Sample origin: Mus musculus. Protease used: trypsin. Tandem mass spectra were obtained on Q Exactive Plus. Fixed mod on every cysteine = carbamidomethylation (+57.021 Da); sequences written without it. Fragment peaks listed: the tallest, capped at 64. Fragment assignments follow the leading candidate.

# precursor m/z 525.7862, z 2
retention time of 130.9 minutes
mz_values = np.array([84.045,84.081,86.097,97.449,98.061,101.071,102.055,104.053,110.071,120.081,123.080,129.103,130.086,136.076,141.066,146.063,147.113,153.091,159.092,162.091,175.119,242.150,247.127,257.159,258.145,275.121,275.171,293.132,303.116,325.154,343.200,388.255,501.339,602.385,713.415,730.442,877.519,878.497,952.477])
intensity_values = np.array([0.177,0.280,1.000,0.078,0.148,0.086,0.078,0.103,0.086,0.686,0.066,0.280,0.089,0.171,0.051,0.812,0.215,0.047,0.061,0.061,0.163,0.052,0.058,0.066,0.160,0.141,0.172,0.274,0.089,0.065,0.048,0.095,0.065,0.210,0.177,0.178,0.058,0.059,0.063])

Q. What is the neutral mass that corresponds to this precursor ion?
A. 1049.558 Da, from (m/z − 1.00728) × 2.

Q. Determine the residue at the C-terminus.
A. The residue is lysine (K).

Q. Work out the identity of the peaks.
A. 147.113 (y1), 275.171 (y2), 388.255 (y3), 501.339 (y4), 602.385 (y5), 730.442 (y6), 877.519 (y7), 129.103 (y1-H2O), 130.086 (y1-NH3), 257.159 (y2-H2O), 258.145 (y2-NH3), 713.415 (y6-NH3), 303.116 (b2-H2O), 146.063 (a1), 293.132 (a2), 242.150 (internal IQ), 343.200 (internal QTL), 84.045 (immonium Q-NH3), 84.081 (immonium K-NH3), 86.097 (immonium L/I), 101.071 (immonium Q), 104.053 (immonium M), 120.081 (immonium F)

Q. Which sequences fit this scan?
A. [Acetyl]-MFQTLIQK
P(correct): 0.99

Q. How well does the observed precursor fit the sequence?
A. Using the theoretical m/z of 525.7863, one obtains an error of -0.1 ppm.